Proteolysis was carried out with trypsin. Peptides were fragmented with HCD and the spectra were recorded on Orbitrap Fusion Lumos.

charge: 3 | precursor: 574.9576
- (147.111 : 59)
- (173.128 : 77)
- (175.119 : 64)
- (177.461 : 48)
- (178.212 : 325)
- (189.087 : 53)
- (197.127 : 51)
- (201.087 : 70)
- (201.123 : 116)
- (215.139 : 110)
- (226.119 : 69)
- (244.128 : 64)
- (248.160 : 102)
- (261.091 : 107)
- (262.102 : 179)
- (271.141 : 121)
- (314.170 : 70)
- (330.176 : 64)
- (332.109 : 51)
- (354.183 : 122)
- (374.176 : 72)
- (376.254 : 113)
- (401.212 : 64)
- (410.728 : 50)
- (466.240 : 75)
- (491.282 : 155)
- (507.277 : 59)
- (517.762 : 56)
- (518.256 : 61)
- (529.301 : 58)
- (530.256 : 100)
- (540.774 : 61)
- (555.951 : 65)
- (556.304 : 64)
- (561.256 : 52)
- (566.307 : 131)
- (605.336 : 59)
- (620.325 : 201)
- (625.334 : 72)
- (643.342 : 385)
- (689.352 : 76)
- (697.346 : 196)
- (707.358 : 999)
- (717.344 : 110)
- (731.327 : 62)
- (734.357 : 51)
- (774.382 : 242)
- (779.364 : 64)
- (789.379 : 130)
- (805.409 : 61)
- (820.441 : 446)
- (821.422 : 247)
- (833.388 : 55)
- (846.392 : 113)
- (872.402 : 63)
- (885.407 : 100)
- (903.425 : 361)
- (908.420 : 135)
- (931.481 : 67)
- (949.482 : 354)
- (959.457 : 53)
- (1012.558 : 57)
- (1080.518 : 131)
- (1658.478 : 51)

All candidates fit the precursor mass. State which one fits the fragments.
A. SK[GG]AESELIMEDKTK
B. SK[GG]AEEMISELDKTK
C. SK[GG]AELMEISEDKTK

The answer is C.

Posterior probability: 99%
Matched peaks:
707.358 y6
820.441 y7
643.342 b5
903.425 b7
949.482 y8
774.382 b6
620.325 y5
697.346 y12^2
491.282 y4
1080.518 y9
354.183 y6^2
201.123 internal IS
376.254 y3
261.091 internal ME
248.160 y2
885.407 b7-H2O
530.256 b4
173.128 internal IS-CO
689.352 y6-H2O
466.240 y8-H2O^2
625.334 b5-H2O
374.176 internal ELM
314.170 internal AEL
201.087 internal AE
931.481 y8-H2O
330.176 b2
244.128 internal DK
401.212 b3
556.304 internal K[GG]AEL
540.774 y9^2
147.111 y1
332.109 internal SED
410.728 y7^2